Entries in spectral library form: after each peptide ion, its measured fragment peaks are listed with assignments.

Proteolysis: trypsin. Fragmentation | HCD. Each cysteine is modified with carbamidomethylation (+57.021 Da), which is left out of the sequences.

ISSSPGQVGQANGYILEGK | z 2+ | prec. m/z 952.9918
136.076 [91] "immonium Y", 147.113 [102] "y_1+"
155.082 [86] "int(PG)", 157.061 [67]
172.109 [152], 173.129 [84] "a_2+"
183.113 [81] "b_2-H2O+", 185.093 [48] "int(SP)"
186.088 [136] "int(GQ)", 186.124 [124] "y_2-H2O+"
201.124 [260] "b_2+", 204.135 [617] "y_2+"
242.114 [38] "int(SPG)", 243.135 [51] "int(LE)"
244.094 [79], 252.136 [68]
255.146 [78], 259.141 [48]
270.145 [214] "b_3-H2O+", 283.140 [771] "int(PGQ)"
285.155 [43] "int(GQV)", 300.165 [48]
312.157 [40], 315.167 [319] "y_3-H2O+"
322.189 [37], 333.177 [381] "y_3+"
335.137 [115] "int(NGY)", 337.188 [56]
339.168 [65], 354.213 [131]
357.179 [194] "b_4-H2O+", 365.183 [40]
370.173 [143] "int(SPGQ)", 375.191 [36] "b_4+"
382.208 [259] "int(PGQV)", 396.224 [47]
411.234 [38], 421.183 [37]
422.167 [71], 434.205 [54]
439.233 [39] "int(PGQVG)", 446.262 [646] "y_4+"
456.257 [56], 469.243 [63]
493.242 [44], 495.290 [48]
521.243 [53], 546.294 [42]
550.262 [44], 559.344 [323] "y_5+"
567.290 [123] "int(PGQVGQ)", 574.223 [50]
604.273 [39], 621.294 [94]
638.322 [76], 639.321 [76]
643.305 [61], 657.321 [69] "b_7+"
659.317 [56], 687.313 [45]
690.332 [41], 704.338 [46]
720.375 [46], 721.366 [48]
722.409 [77] "y_6+", 738.382 [65] "b_8-H2O+"
749.373 [39], 752.371 [67]
756.385 [90] "b_8+", 757.389 [227] "y_15-NH3++"
765.901 [741] "y_15++", 779.430 [244] "y_7+"
800.393 [39], 809.405 [88]
809.923 [70], 817.422 [59]
893.473 [219] "y_8+", 944.465 [41]
946.466 [64], 947.482 [53] "y_9-NH3+"
955.422 [44], 964.510 [275] "y_9+"
972.454 [66], 1068.509 [49]
1075.552 [53] "y_10-NH3+", 1085.537 [95]
1092.567 [121] "y_10+", 1132.570 [116] "y_11-NH3+"
1149.590 [999] "y_11+", 1198.629 [60]
1231.634 [77] "y_12-NH3+", 1248.663 [376] "y_12+"
1327.652 [40], 1328.654 [55]
1359.699 [51] "y_13-NH3+", 1376.725 [61] "y_13+"
1378.710 [48], 1433.735 [126] "y_14+"
1513.752 [65] "y_15-NH3+", 1530.791 [354] "y_15+"
Confidence: confident, 99%

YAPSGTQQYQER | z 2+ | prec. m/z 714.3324
101.071 [95] "immonium Q", 110.072 [105]
115.086 [45], 116.090 [54]
120.081 [565], 129.103 [153]
130.087 [67], 133.043 [180]
136.076 [651] "immonium Y", 147.113 [180]
154.599 [44], 157.098 [205] "int(PS-CO)"
158.093 [87] "y_1-NH3+", 175.119 [502] "y_1+"
185.092 [317] "int(PS)", 197.724 [60]
207.113 [381] "a_2+", 212.103 [70]
224.103 [96] "int(PSG-H2O)", 235.109 [116] "b_2+"
242.114 [68] "int(PSG)", 244.806 [50]
246.156 [63], 258.145 [51]
262.139 [69], 267.722 [48]
284.117 [53], 290.149 [80]
304.163 [85] "y_2+", 327.127 [56]
343.160 [70] "int(PSGT)", 347.203 [59]
358.138 [52], 425.204 [123]
432.222 [207] "y_3+", 437.184 [51]
451.947 [56], 453.206 [82]
463.428 [55], 471.224 [143] "int(PSGTQ)"
472.218 [59], 513.521 [53]
518.746 [56], 525.980 [53]
539.752 [96] "y_9-H2O++", 586.301 [64]
588.276 [202] "y_10-H2O++", 588.768 [91] "y_10-NH3++"
595.282 [254] "y_4+", 597.281 [999] "y_10++"
600.310 [128], 603.323 [98]
632.799 [94] "y_11++", 654.217 [77]
698.381 [64], 701.610 [52]
711.262 [55], 711.767 [72]
723.341 [313] "y_5+", 763.351 [211]
796.054 [56], 819.651 [56]
851.403 [235] "y_6+", 923.381 [163]
952.441 [131] "y_7+", 953.459 [83]
992.453 [66] "y_8-NH3+", 1009.470 [437] "y_8+"
1010.456 [235], 1078.491 [80] "y_9-H2O+"
1096.500 [639] "y_9+", 1106.492 [109] "b_10-H2O+"
1193.554 [409] "y_10+"
Confidence: confident, 99%

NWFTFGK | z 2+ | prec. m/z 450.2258
66.591 [37], 70.030 [54]
70.066 [192], 72.082 [301]
74.061 [224] "immonium T", 84.045 [133]
84.082 [594] "immonium K-NH3", 85.040 [35]
86.092 [28], 86.097 [669]
87.056 [390] "a_1+", 87.061 [31]
88.040 [406], 101.072 [68]
101.108 [59] "immonium K", 102.055 [84]
110.072 [67], 120.081 [999] "immonium F"
129.066 [94], 129.103 [619] "y_1-H2O+"
129.112 [33], 130.065 [832]
130.086 [343] "y_1-NH3+", 132.081 [179]
136.076 [70], 141.102 [42]
142.061 [277], 147.113 [484] "y_1+"
156.077 [46], 158.084 [55]
159.078 [30], 159.092 [850] "immonium W"
169.076 [287], 169.097 [40]
170.060 [257], 171.092 [59]
175.119 [83], 176.107 [53]
186.124 [234] "y_2-H2O+", 187.087 [143]
187.108 [80] "y_2-NH3+", 197.071 [48]
199.070 [31], 199.087 [387]
201.123 [108], 204.135 [935] "y_2+"
211.087 [39], 213.160 [36]
214.097 [63], 221.071 [34]
221.129 [219] "int(FT-CO)", 223.087 [51]
223.108 [30], 225.066 [90]
228.113 [35], 231.113 [109] "int(FT-H2O)"
232.113 [151], 233.165 [32]
238.098 [62], 239.082 [223]
249.124 [143] "int(FT)", 256.108 [341]
260.138 [96], 267.077 [53]
273.104 [29], 273.135 [993] "a_2+"
283.120 [60] "b_2-H2O+", 284.103 [139] "b_2-NH3+"
285.085 [82], 288.135 [62]
289.136 [74], 294.182 [78]
301.127 [104] "b_2+", 306.157 [36]
316.130 [31], 334.154 [38] "int(WF)"
344.138 [146], 351.203 [622] "y_3+"
368.668 [43], 378.182 [73]
384.689 [172] "y_6-NH3++", 386.148 [75]
403.176 [54], 414.146 [54]
433.199 [253], 435.202 [35] "int(WFT)"
441.712 [57] "parent-NH3++", 444.224 [28]
452.251 [538] "y_4+", 462.238 [45]
497.186 [31], 515.192 [36]
581.306 [73] "y_5-H2O+", 599.319 [685] "y_5+"
599.416 [37], 610.308 [40]
625.300 [99], 736.324 [51]
785.404 [34] "y_6+", 795.377 [54]
Confidence: confident, 99%